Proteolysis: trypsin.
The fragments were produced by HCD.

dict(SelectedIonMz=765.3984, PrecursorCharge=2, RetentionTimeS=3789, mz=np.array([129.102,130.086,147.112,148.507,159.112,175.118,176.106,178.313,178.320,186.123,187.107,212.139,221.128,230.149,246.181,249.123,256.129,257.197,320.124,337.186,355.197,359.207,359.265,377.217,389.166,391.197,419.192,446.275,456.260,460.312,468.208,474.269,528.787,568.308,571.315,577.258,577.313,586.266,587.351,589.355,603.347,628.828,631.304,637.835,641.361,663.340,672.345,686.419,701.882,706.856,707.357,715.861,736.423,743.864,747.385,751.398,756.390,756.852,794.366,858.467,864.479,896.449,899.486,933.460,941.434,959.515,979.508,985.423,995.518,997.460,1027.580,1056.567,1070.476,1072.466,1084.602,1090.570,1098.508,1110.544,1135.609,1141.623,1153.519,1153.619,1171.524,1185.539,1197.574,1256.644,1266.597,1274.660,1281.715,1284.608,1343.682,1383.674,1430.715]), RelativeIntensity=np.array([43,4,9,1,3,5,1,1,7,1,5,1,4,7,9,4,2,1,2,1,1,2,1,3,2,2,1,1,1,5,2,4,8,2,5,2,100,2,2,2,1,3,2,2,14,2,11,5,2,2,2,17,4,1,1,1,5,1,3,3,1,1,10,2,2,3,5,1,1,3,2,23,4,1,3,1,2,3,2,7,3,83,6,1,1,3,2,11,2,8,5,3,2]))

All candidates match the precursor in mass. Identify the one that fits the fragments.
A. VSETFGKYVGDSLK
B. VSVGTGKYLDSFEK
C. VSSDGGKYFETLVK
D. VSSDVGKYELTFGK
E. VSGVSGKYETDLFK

Result: C, VSSDGGKYFETLVK. Matched b and y fragment ions: 7 for A, 7 for B, 27 for C, 12 for D and 7 for E.

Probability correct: 99%
Annotated peaks: [(129.102, "y1-H2O"), (130.086, "y1-NH3"), (147.112, "y1"), (159.112, "a2"), (187.107, "b2"), (246.181, "y2"), (256.129, "b3-H2O"), (359.265, "y3"), (389.166, "b4"), (460.312, "y4"), (571.315, "y10²⁺"), (577.258, "b11-H2O²⁺"), (586.266, "b11²⁺"), (589.355, "y5"), (628.828, "y11²⁺"), (631.304, "b7"), (663.340, "y12-H2O²⁺"), (672.345, "y12²⁺"), (706.856, "y13-H2O²⁺"), (707.357, "y13-H2O²⁺ iso1"), (715.861, "y13²⁺"), (736.423, "y6"), (756.390, "precursor-H2O²⁺"), (794.366, "b8"), (899.486, "y7"), (941.434, "b9"), (1027.580, "y8"), (1070.476, "b10"), (1084.602, "y9"), (1141.623, "y10"), (1153.519, "b11-H2O"), (1171.524, "b11"), (1256.644, "y11"), (1266.597, "b12-H2O"), (1284.608, "b12"), (1343.682, "y12"), (1383.674, "b13"), (1430.715, "y13")]
Looks chimeric with: FTKPPTGDVLAIDR (2+), giving y1 175.118, b2 249.123, b3 377.217, b4 474.269, y5 587.351, y6 686.419, y8 858.467, y9 959.515, b10 1056.567, y11 1153.619, y12 1281.715